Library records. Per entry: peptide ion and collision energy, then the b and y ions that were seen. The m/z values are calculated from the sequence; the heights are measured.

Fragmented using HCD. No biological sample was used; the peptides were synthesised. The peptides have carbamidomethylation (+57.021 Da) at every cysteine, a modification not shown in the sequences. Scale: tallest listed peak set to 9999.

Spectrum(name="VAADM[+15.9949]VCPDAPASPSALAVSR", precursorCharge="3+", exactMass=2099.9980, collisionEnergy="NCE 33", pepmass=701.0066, x=[432.26, 545.34, 175.12, 262.15, 800.46, 603.28, 242.15, 171.11], h=[9999, 9159, 7402, 2300, 2004, 1216, 1136, 1055], ann=["y4+", "y5+", "y1+", "y2+", "y8+", "b6+", "b3+", "b2+"])

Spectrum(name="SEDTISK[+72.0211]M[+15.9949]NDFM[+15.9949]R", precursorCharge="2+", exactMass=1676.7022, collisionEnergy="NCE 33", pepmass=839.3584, x=[217.08, 1132.48, 433.16, 175.12, 332.11, 845.33, 698.29, 469.22, 1245.56, 1045.44, 322.15, 546.24], h=[9999, 7118, 6674, 4152, 3430, 3388, 2418, 1853, 1651, 1228, 887, 643], ann=["b2+", "y8+", "b4+", "y1+", "b3+", "y6+", "y5+", "y3+", "y9+", "y7+", "y2+", "b5+"])

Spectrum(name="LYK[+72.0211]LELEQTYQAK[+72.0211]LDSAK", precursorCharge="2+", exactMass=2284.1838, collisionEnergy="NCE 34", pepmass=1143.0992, x=[477.27, 1196.62, 804.45, 533.29, 1095.57, 733.41, 420.21, 1453.72, 1566.80, 305.18, 1324.67, 1695.84, 932.50, 277.15, 719.40, 147.11, 1808.93, 590.35, 218.15, 933.50, 832.48, 848.43, 961.52], h=[9999, 3069, 2822, 2817, 2812, 2805, 2436, 2367, 1922, 1865, 1727, 1667, 1327, 1237, 1214, 940, 926, 815, 639, 604, 513, 415, 331], ann=["b3+", "y10+", "y7+", "y5+", "y9+", "y6+", "y4+", "y12+", "y13+", "y3+", "y11+", "y14+", "y8+", "b2+", "b5+", "y1+", "y15+", "b4+", "y2+", "b14++", "b6+", "y14++", "b7+"])

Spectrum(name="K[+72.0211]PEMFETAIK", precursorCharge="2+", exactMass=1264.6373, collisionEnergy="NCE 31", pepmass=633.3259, x=[147.11, 298.18, 427.22, 533.27, 1065.53, 260.20, 432.28, 968.48, 834.37, 708.39, 560.27, 839.43, 561.32, 331.23, 281.17, 468.21, 935.42, 705.33, 484.74, 420.22, 1119.54, 1006.46], h=[9999, 3623, 2187, 1800, 1588, 1461, 1277, 1164, 956, 953, 876, 828, 810, 644, 431, 329, 303, 233, 181, 160, 84, 44], ann=["y1+", "b2+", "b3+", "y9++", "y9+", "y2+", "y4+", "y8+", "b6+", "y6+", "b9++", "y7+", "y5+", "y3+", "y5++", "b7++", "b7+", "b5+", "y8++", "y7++", "b9+", "b8+"])

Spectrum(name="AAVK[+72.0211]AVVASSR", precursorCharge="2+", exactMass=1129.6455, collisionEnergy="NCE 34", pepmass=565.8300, x=[689.39, 889.51, 618.36, 519.29, 175.12, 420.22, 988.58, 143.08, 442.27, 242.15, 349.18, 445.26, 513.30, 494.79, 262.15, 612.37], h=[9999, 5122, 4399, 3376, 2132, 1889, 1191, 956, 925, 912, 772, 749, 708, 640, 296, 205], ann=["y7+", "y8+", "y6+", "y5+", "y1+", "y4+", "y9+", "b2+", "b4+", "b3+", "y3+", "y8++", "b5+", "y9++", "y2+", "b6+"])

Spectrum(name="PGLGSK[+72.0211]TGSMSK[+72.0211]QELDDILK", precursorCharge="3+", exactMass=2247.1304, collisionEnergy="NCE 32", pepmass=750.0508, x=[845.46, 147.11, 716.42, 488.31, 973.52, 603.33, 325.19, 1173.64, 766.87, 857.44, 260.20, 268.17, 373.28, 423.23, 770.40, 1260.67, 412.22, 713.38, 1075.51, 1391.71, 306.67, 187.14, 1051.52, 988.48, 696.36, 823.41, 768.38, 302.17], h=[9999, 8305, 3454, 3335, 2561, 2152, 2041, 2003, 1918, 1806, 1764, 1409, 1240, 1125, 1084, 907, 875, 867, 834, 681, 566, 566, 484, 442, 400, 359, 347, 173], ann=["y7+", "y1+", "y6+", "y4+", "y8+", "y5+", "b4+", "y9+", "b14++", "b9+", "y2+", "b3+", "y3+", "y7++", "b8+", "y10+", "b5+", "b7+", "b11+", "y11+", "b6++", "y3++", "b19++", "b10+", "y11++", "b15++", "y13++", "y5++"])

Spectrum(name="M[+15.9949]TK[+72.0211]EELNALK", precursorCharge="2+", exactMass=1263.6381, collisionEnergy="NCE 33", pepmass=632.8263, x=[816.45, 1016.56, 687.40, 147.11, 558.36, 445.28, 260.20, 331.23, 1117.61, 249.09, 449.21, 508.78, 707.29, 1005.46, 820.38, 578.25, 934.42, 559.31], h=[9999, 7284, 5771, 5346, 3278, 3274, 3051, 2351, 2030, 1827, 1811, 1758, 709, 611, 602, 458, 397, 259], ann=["y7+", "y8+", "y6+", "y1+", "y5+", "y4+", "y2+", "y3+", "y9+", "b2+", "b3+", "y8++", "b5+", "b8+", "b6+", "b4+", "b7+", "y9++"])

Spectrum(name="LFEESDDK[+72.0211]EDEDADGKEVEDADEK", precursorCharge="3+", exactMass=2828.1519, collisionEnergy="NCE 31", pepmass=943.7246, x=[261.16, 276.16, 997.42, 147.11, 577.25, 934.40, 1285.01, 390.20, 1420.61, 706.29, 462.22, 391.18, 1155.96, 1119.52, 805.36, 832.84, 1234.54, 1112.45, 353.65, 1549.65, 1280.52, 1524.59, 1358.54, 1054.93, 897.36, 403.18, 519.24, 798.32], h=[9999, 7001, 5175, 5058, 5000, 4882, 4704, 4658, 3828, 3823, 2951, 2697, 2593, 2510, 2274, 2091, 1715, 1708, 1650, 1207, 1040, 862, 469, 422, 375, 358, 340, 230], ann=["b2+", "y2+", "y17++", "y1+", "y5+", "y8+", "y22++", "b3+", "y13+", "y6+", "y4+", "y3+", "y20++", "y10+", "y7+", "y15++", "y11+", "y19++", "y6++", "y14+", "b10+", "b12+", "y23++", "y18++", "y16++", "y7++", "b4+", "b13++"])

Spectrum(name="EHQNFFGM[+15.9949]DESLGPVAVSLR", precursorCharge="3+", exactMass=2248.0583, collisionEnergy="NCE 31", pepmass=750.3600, x=[175.12, 741.46, 798.48, 474.30, 371.23, 375.24, 656.28, 998.60, 545.34, 803.34, 803.35, 911.57, 267.11, 288.20, 1122.43, 1007.40, 797.40, 860.37, 561.72, 198.09, 991.99, 644.41, 456.29, 1508.61, 399.75, 504.21], h=[9999, 7284, 6982, 6474, 4587, 2776, 2510, 2308, 2164, 1903, 1903, 1761, 1473, 1427, 770, 705, 691, 641, 615, 445, 431, 411, 374, 193, 108, 75], ann=["y1+", "y7+", "y8+", "y4+", "y7++", "y3+", "b5+", "y10+", "y5+", "b14++", "b6+", "y9+", "b2+", "y2+", "b9+", "b8+", "y15++", "b7+", "b9++", "b3++", "y18++", "y6+", "y9++", "b13+", "y8++", "b8++"])